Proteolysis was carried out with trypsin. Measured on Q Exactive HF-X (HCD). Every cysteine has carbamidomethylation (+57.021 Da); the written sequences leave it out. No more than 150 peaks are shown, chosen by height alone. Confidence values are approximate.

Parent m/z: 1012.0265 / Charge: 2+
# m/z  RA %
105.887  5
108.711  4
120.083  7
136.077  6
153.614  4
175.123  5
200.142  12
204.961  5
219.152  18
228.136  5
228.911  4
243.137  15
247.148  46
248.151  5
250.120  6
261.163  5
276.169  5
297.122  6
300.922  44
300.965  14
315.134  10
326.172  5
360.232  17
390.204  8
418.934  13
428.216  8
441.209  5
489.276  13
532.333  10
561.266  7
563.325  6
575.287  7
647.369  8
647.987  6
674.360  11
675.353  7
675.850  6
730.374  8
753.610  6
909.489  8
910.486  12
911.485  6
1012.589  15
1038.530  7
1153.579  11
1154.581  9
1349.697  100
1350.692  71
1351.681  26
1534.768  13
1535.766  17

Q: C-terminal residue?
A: Arginine, symbol R.

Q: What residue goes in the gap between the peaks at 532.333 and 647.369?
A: Difference 115.036, in line with aspartate (D) (residue mass 115.027).

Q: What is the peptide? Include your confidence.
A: VFLEGQPVDEYVDMLLR, firm

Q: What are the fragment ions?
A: immonium F 120.083, immonium Y 136.077, y1 175.123, a2 219.152, LE internal 243.137, b2 247.148, b2 isotope 248.151, FL internal 261.163, EGQ-H2O internal 297.122, EGQ internal 315.134, b3 360.232, FLE internal 390.204, LEGQ internal 428.216, b4 489.276, y4 532.333, y5 647.369, b6 674.360, y11 2+ 675.353, y11 2+ isotope 675.850, y12-H2O 2+ 730.374, y7 909.489, y8 1038.530, y9 1153.579, y9 isotope 1154.581, y11 1349.697, y11 isotope 1350.692, y13 1534.768, y13 isotope 1535.766

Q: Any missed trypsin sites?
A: Missed sites: 0.

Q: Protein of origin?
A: Heme chaperone HemW (CKN69_09510, A0A7Z8CYW0, Carnobacterium divergens), residues 23 to 39.

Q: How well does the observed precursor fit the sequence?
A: The error is +12.5 ppm, given a calculated m/z of 1012.0139.

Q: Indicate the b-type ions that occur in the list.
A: b2, b3, b4 and b6.